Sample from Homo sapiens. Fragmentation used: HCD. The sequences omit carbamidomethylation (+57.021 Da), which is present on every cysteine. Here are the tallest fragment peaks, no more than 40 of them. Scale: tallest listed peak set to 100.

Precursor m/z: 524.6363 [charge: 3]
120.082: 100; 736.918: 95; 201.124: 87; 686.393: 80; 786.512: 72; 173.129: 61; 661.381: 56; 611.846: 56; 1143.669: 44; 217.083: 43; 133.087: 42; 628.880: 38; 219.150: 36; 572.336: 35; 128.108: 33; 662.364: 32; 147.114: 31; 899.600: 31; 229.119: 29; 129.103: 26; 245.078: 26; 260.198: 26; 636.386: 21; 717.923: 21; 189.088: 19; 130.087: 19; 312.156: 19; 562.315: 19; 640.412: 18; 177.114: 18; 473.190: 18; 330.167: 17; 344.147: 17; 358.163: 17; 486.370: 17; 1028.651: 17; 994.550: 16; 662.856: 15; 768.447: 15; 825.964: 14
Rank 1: VTDIDELGKDLLLK
Estimated probability: 0.99
Elemental formula: C70H122N16O24
Theoretical neutral mass: 1570.8818 Da
Precursor mass error: +3.4 ppm
Matched intensity: 62%
From protein: Cyclin-dependent kinase 6 (CDK6, Q00534)
Residues: 266-279
Species: Homo sapiens
Neutral mass: 1570.887 Da
Explained peaks: 147.114: y1; 260.198: y2; 486.370: y4; 786.512: y7; 899.600: y8; 1143.669: y10; 572.336: y10++; 628.880: y11++; 686.393: y12++; 736.918: y13++; 201.124: b2; 129.103: y1-H2O; 130.087: y1-NH3; 173.129: a2; 189.088: int TD-CO; 217.083: int TD; 229.119: int DI; 245.078: int DE; 312.156: int TDI-H2O; 330.167: int TDI; 344.147: int DID; 358.163: int IDE; 473.190: int DIDE